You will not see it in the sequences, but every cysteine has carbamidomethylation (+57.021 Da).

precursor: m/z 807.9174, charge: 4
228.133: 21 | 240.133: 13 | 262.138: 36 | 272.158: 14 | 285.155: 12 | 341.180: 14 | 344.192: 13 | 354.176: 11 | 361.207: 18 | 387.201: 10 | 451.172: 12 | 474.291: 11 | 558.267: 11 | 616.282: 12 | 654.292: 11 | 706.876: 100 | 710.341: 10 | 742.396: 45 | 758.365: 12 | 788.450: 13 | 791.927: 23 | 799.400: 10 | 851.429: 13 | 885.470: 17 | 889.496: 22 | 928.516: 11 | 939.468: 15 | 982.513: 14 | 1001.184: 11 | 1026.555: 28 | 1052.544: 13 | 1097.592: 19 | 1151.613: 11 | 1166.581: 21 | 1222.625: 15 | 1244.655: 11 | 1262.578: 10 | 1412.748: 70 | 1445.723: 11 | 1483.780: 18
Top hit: GGLGSGFASNREELSALVAPAFAHTSQVLVDK (90%)
Modified residues: none
Precursor error: -5.3 ppm
Share of listed intensity explained: 71%
Backbone bonds with an ion: 14 of 31
Source protein: Multifunctional protein CAD (CAD, P27708)
Protein positions: 561-592
Species: Homo sapiens
Neutral mass: 3227.640 Da
Peptide ends: one end was not made by the enzyme
Fragment annotation: 706.876 y13^2, 1412.748 y13, 742.396 y14^2, 262.138 y2, 1026.555 y9, 791.927 y15^2, 889.496 y8, 228.133 b3, 1097.592 y10, 1483.780 y14, 361.207 y3, 272.158 int. LSA, 240.133 int. APA, 788.450 y7, 285.155 b4, 758.365 b16-H2O^2, 354.176 b5-H2O, 558.267 b7-H2O, 1001.184 y29^3, 474.291 y4, 1244.655 y11, 387.201 int. APAF, 1262.578 b13

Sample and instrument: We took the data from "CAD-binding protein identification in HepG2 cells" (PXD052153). The sample was obtained from Homo sapiens. Sample details: strain: HepG2; material: cell lysate; genotype: stable expression of FLAG-tagged CAD; treatment: pull-down with bait FLAG-CAD; extract: anti-FLAG M2 affinity purification, on-bead tryptic digest. The digesting enzyme was trypsin. Data were collected with HCD fragmentation on Q Exactive.